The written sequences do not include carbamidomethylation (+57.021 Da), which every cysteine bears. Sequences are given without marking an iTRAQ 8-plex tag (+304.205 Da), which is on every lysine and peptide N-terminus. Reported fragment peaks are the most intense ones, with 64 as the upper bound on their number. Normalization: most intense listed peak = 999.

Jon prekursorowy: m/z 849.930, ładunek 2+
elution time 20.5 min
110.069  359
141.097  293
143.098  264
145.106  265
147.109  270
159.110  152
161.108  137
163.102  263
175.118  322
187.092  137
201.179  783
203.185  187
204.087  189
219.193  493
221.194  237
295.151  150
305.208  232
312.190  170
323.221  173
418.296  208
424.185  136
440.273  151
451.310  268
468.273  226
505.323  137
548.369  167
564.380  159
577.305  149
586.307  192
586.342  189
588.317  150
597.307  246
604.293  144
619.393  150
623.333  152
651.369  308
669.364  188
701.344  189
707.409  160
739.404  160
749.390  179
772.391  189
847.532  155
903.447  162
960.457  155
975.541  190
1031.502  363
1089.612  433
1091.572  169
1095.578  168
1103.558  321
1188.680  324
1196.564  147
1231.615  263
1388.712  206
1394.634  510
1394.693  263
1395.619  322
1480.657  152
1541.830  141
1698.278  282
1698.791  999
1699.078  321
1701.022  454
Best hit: YEAAGIWYEHR
How sure: 99%
Molecular formula: C72[13C]7H111N20[15N]O21
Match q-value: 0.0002
Protein's organism: Arachis hypogaea
Measured neutral mass: 1697.845 Da
Order not fixed by the main ion series: I6-W7, Y8-H10
Fragment annotation: 110.069 = immonium H | 175.118 = y1 | 295.151 = y2-NH3 | 440.273 = a1 | 468.273 = b1 | 597.307 = b2 | 604.293 = y4 | 739.404 = b4 | 903.447 = y6 | 960.457 = y7 | 1031.502 = y8 | 1095.578 = b7

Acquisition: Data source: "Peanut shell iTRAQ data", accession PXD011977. Sampled organism(s): Arachis hypogaea. Sample details: run type: fraction series; material: shell; extract: high-pH reversed-phase peptide fraction; itraq channels: mixed treatment conditions. The digesting enzyme was trypsin. The instrument was TripleTOF 5600.